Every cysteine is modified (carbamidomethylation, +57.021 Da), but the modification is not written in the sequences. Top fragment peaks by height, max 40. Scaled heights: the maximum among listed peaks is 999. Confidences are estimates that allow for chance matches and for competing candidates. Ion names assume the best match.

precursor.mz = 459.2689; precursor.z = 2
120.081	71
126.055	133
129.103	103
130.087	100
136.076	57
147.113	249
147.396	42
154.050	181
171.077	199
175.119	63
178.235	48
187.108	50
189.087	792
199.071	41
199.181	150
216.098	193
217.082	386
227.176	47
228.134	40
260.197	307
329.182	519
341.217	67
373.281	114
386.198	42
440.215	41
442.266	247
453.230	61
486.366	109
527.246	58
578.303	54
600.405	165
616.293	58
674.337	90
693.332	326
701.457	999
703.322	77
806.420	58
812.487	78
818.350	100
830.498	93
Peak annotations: {"y6": 701.457, "a2": 189.087, "int TNL": 329.182, "b2": 217.082, "y2": 260.197, "y1": 147.113, "int TNLL": 442.266, "int TN": 216.098, "y5": 600.405, "int LL-CO": 199.181, "y3": 373.281, "y4": 486.366, "y1-H2O": 129.103, "y1-NH3": 130.087, "y7": 830.498, "y7-H2O": 812.487, "int NLL": 341.217, "b5-H2O": 527.246, "int LL": 227.176, "b2-H2O": 199.071, "int NL": 228.134}
Shortlist:
1. SETNLLIK 50%
2. SETNLIIK 50%
The sequence fits with Ile and with Leu.

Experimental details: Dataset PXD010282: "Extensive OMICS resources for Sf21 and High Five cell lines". The study's record names Spodoptera frugiperda and Trichoplusia ni. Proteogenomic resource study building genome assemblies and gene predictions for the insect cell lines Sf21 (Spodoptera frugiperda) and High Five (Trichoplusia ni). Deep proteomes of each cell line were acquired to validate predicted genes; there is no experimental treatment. The sample: strain: High Five; material: cells; extract: tryptic peptides, high pH reversed-phase prefractionated; method: MaxQuant Andromeda peak list, HCD FTMS. Digestion was done with trypsin. These are deconvoluted peaks, so an ion of higher charge, the precursor included, can appear at its 1+ m/z.